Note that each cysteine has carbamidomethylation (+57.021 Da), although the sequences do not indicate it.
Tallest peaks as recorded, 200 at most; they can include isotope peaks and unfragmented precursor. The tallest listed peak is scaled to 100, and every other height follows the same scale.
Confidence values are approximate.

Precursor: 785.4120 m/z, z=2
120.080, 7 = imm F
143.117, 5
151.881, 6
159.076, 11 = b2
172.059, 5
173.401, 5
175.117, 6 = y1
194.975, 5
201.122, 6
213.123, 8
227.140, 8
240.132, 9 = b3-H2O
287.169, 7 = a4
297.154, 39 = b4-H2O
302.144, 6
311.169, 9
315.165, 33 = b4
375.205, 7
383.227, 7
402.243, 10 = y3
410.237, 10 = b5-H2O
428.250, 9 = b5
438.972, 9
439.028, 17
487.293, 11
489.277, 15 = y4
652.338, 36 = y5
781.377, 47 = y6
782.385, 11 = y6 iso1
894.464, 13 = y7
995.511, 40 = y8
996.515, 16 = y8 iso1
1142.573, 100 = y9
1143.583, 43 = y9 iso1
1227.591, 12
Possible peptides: {"SAVGIFTLEYSVQR": "high"}
PTMs: none
Molecular formula: C71H112N18O22
Precursor mass error: -6.6 ppm
Matched intensity: 79%
Bonds covered: 10 of 13
Taxon: Homo sapiens
Precursor neutral mass: 1568.809 Da

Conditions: Organism: Homo sapiens. Fragmentation by HCD.